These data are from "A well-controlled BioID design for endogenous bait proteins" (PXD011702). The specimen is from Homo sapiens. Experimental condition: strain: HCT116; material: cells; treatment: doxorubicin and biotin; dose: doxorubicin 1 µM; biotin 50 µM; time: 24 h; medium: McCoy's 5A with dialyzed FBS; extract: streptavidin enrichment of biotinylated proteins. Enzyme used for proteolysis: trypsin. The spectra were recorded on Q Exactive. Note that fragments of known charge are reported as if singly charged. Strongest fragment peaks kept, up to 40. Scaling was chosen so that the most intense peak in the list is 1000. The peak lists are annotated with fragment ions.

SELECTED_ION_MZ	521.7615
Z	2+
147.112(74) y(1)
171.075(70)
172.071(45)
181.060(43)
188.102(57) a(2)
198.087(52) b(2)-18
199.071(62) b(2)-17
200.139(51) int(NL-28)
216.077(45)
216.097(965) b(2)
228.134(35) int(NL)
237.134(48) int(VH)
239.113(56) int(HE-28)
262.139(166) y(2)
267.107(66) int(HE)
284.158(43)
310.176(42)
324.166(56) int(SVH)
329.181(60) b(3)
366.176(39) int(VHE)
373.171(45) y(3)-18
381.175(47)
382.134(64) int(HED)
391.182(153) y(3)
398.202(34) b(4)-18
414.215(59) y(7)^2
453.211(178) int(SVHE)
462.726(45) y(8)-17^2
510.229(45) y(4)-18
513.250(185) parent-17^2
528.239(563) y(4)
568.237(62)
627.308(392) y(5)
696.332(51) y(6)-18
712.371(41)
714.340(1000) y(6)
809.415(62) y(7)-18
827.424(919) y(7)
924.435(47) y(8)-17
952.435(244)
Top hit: TNLSVHEDK, probability 99%
Elemental formula: C43H71N13O17
Theoretical neutral mass: 1041.5091 Da
Precursor mass error: -0.6 ppm
Share of listed intensity explained: 89%
Bonds covered: 7 of 8
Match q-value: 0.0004
Measured neutral mass: 1041.508 Da